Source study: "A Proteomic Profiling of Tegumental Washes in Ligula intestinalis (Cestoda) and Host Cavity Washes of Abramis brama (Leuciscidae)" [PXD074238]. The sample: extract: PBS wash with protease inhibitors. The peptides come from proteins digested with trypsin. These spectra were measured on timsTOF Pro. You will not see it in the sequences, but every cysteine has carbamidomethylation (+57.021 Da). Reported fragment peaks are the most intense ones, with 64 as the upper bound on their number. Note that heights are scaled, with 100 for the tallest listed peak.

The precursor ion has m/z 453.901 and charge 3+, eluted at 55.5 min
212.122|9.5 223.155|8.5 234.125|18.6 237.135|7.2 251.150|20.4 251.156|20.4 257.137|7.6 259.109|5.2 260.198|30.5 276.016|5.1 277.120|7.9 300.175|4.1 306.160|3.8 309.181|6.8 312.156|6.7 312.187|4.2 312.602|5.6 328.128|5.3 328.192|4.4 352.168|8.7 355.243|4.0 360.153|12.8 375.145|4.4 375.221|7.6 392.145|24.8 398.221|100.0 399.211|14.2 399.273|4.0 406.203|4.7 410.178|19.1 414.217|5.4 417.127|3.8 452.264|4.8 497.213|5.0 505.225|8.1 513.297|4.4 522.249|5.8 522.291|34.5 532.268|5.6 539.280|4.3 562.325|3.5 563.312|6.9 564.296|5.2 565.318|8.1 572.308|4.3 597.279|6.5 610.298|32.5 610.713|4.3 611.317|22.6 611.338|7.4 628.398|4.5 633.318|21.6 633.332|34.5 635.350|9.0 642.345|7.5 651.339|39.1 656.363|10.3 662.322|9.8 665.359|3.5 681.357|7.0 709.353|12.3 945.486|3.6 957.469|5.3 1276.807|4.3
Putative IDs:
1) LHFPDVEFDIK 99%
Share of listed intensity explained: 51%; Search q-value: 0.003; Neutral mass: 1358.681 Da; Order taken from the database: L1-H2, P4-D5, I10-K11
Peak assignments: {"y2": 260.20, "y3": 375.22, "y4": 522.29, "y5": 651.34, "b2": 251.15, "b3": 398.22, "b5": 610.30, "b6": 709.35, "y5-H2O": 633.32, "a2": 223.16, "internal EF-H2O": 259.11, "internal EF": 277.12, "internal PDV": 312.16, "internal FPD": 360.15, "internal EFD": 392.15, "internal HFPD": 497.21, "internal EFDI": 505.23}